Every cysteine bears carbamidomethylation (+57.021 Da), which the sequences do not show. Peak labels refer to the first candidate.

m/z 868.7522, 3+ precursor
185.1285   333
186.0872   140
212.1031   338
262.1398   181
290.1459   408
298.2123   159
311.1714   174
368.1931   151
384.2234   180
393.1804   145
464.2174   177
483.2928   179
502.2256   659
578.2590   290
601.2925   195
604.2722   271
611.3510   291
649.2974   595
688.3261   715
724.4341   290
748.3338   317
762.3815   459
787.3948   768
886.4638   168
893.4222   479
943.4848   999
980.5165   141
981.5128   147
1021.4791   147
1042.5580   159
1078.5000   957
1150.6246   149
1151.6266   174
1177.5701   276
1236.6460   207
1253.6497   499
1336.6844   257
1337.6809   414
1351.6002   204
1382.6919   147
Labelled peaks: 290.1459 (y2), 502.2256 (y4), 601.2925 (y5), 688.3261 (y6), 787.3948 (y7), 886.4638 (y8), 943.4848 (y9), 1042.5580 (y10), 1253.6497 (y12), 1382.6919 (y13), 604.2722 (b6), 1351.6002 (b12), 186.0872 (internal AN), 212.1031 (internal PN), 311.1714 (internal PNV), 368.1931 (internal PNVG), 748.3338 (internal PFCTIE)
Best candidate: AEAANFPFCTIEPNVGVVSVPDDR (90%)
Modifications: only the fixed ones; Chemical formula: C114H174N30O38S; Calculated mass: 2603.2326 Da; Intensity explained: 49%; Backbone bonds with an ion: 11 of 23; From protein: Ribosome-binding ATPase YchF (ychF, P73886); Protein positions: 27-50; Taxon: Synechocystis sp.; Precursor neutral mass: 2603.235 Da; Order not fixed by the main ion series: A1-F6, P7-I11, P13-N14, P21-D22, D23-R24
Likely interfering peptide: AIAQVGAISAGNDEEVGQMIANAMDK [z=3] - 185.1285 (b2), 262.1398 (y2), 384.2234 (b4), 393.1804 (y3), 464.2174 (y4), 483.2928 (b5), 578.2590 (y5), 611.3510 (b7), 649.2974 (y6), 724.4341 (b8), 762.3815 (y7), 893.4222 (y8), 1021.4791 (y9), 1078.5000 (y10), 1177.5701 (y11)

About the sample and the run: Organism(s): Synechocystis sp. PCC 6803 substr. GT-I. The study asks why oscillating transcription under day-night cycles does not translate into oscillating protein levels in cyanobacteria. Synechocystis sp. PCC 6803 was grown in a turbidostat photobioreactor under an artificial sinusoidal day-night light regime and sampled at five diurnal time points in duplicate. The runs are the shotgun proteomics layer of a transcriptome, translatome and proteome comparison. Sample details: strain: PCC 6803 substrain GT-I; material: cells; medium: BG-11; setting: turbidostat photobioreactor, artificial day-night light regime, 7% CO2. Protease: trypsin. Acquisition: HCD on Q Exactive HF.